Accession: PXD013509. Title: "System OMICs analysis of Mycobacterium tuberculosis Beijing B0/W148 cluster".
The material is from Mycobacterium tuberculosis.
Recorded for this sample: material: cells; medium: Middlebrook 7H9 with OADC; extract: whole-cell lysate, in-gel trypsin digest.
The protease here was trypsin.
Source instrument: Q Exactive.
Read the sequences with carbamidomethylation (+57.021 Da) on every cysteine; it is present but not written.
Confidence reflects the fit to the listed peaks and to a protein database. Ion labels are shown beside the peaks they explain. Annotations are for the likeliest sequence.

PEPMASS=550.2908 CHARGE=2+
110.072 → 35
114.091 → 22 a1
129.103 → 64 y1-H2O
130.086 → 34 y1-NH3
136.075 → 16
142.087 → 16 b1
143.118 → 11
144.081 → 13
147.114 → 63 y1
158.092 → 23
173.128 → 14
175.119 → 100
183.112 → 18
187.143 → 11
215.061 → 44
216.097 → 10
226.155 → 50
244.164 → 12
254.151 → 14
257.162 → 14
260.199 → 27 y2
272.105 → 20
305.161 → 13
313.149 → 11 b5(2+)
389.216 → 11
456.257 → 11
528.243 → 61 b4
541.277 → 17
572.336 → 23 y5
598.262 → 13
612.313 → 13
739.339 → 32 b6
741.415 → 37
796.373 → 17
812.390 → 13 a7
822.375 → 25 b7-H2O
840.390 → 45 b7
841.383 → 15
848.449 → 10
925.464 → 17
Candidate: [Acetyl]-VDRDPNTIK
Match confidence: 99%
Mods: acetylation on the N-terminus
Elemental formula: C46H78N14O17
Monoisotopic mass: 1098.5669 Da
Precursor mass error: +0.1 ppm
Bond coverage: 6 of 8
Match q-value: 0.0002
From protein: DUF3618 domain-containing protein (A4S10_02643, A0A045K0L1)
Position in protein: 2-10